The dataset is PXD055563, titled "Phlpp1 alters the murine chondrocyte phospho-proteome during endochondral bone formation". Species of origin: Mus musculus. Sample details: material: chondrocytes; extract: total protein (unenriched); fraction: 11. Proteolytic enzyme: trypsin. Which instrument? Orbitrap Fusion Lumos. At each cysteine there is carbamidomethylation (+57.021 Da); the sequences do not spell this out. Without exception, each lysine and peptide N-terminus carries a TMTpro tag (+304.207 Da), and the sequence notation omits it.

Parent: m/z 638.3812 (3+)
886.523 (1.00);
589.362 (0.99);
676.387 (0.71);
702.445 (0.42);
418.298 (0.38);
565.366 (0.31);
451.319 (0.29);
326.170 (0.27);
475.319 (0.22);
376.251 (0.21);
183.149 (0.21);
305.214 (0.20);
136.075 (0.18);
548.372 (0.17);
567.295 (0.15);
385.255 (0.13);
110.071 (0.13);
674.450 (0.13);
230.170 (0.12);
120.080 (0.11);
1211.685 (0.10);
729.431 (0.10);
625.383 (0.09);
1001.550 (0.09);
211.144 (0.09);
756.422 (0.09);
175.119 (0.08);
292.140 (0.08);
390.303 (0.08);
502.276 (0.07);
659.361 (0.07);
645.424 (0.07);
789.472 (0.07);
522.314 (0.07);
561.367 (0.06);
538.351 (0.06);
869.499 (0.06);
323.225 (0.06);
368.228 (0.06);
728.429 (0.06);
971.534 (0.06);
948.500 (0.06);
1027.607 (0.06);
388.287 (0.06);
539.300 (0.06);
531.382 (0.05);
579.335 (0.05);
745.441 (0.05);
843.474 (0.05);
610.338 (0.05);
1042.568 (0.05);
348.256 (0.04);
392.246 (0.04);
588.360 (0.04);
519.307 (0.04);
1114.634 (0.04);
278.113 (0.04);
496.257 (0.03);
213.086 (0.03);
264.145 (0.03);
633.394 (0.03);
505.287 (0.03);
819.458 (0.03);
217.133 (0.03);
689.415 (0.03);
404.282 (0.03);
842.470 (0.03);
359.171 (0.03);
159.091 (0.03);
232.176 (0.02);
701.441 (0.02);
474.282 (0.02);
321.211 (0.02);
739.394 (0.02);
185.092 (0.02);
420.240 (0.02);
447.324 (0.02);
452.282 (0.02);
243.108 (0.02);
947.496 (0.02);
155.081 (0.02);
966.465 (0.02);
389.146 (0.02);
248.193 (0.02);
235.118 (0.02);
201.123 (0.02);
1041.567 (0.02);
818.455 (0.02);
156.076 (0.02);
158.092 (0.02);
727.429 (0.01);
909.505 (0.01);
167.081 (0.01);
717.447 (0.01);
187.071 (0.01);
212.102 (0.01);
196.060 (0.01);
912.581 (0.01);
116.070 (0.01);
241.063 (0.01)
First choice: AVNIPLDPLPGHPLR
Match confidence: secure, 99%
Competing matches: -
Chemical formula: C82[13C]7H146N22[15N]2O22
Mass error: -0.1 ppm
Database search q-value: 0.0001
Taxon: Mus musculus
Order taken from the database: P13-L14
Annotation: 110.071 imm(H), 155.081 PG internal, 158.092 y1-NH3, 175.119 y1, 183.149 IP-CO internal, 185.092 DP-CO internal, 211.144 IP internal, 213.086 DP internal, 235.118 HP internal, 292.140 PGH internal, 305.214 cleaved tag, 326.170 PLD internal, 348.256 a1, 368.228 y3-NH3, 376.251 b1, 385.255 y3, 447.324 a2, 475.319 b2, 502.276 PLPGH internal, 505.287 y4-NH3, 522.314 y4, 561.367 a3, 579.335 y5, 589.362 b3, 659.361 y6-NH3, 674.450 a4, 676.387 y6, 702.445 b4, 756.422 b12-NH3++, 789.472 y7, 869.499 y8-NH3, 886.523 y8, 912.581 b6, 1001.550 y9, 1027.607 b7, 1114.634 y10, 1211.685 y11
Probably mixed in: IFYNQAIMSSK, charge 3, m/z 637.36; its peaks: 451.319 y1, 538.351 y2, 565.366 b2, 625.383 y3, 728.429 b3, 842.470 b4, 1041.567 b6